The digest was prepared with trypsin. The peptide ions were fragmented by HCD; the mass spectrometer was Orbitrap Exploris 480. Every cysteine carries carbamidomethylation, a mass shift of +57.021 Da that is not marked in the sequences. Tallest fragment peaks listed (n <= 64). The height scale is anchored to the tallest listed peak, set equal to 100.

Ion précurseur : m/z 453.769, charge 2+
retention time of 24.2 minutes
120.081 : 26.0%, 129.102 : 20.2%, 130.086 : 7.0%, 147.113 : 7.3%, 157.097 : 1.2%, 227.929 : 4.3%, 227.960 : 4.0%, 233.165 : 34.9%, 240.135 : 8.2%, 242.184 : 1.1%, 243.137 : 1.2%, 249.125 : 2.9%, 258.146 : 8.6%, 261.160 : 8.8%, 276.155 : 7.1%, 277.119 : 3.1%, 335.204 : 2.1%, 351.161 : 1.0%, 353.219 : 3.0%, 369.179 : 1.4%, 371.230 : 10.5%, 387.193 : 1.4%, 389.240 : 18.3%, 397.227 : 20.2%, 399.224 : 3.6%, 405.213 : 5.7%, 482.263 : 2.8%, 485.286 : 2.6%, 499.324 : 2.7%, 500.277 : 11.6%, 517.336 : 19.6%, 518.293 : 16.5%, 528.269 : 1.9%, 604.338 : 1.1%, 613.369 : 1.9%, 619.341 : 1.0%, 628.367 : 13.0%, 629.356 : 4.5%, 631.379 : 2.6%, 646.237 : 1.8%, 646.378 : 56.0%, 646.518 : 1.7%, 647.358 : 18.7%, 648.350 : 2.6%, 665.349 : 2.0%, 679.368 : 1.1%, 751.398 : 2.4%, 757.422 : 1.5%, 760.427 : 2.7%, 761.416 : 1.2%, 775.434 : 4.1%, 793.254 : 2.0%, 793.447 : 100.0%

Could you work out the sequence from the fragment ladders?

Precursor: m/z 453.769; charge: 2+; neutral mass: 905.523 Da.

From the C-terminus, the y series, with water plus one proton (19.018) as its origin:
y1 147.113: +128.095 = K
y2 276.155: +129.042 = E
y3 389.240: +113.085 = L/I
y4 517.336: +128.096 = K
y5 646.378: +129.042 = E
y6 793.447: +147.069 = F
From the last y ion up to MH+: 113.08 = L/I

Reading the b ions from the N-terminus, with a proton (1.007) as the start:
b2 261.160: +260.153 = perhaps F + L/I (order unknown)
b4 518.293: +257.133 = perhaps A + W, or E + K, or R + T (order unknown)
b5 631.379: +113.086 = L/I
b6 760.427: +129.048 = E
Remaining mass between the last b ion and MH+ - H2O: 128.09 = K

Match: IFEKLEK, calculated mass 905.522 Da. The ladders do not distinguish L from I.

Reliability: 98%
Fragment ions: 793.447 is y6, 646.378 is y5, 233.165 is a2, 120.081 is immonium F, 397.227 is y6++, 129.102 is y1-H2O, 517.336 is y4, 389.240 is y3, 518.293 is b4, 628.367 is y5-H2O, 371.230 is y3-H2O, 261.160 is b2, 258.146 is y2-H2O, 147.113 is y1, 276.155 is y2, 130.086 is y1-NH3, 405.213 is int(FEK), 629.356 is y5-NH3, 775.434 is y6-H2O, 277.119 is int(FE), 249.125 is int(FE-CO), 499.324 is y4-H2O, 760.427 is b6, 631.379 is b5, 613.369 is b5-H2O, 242.184 is int(KL)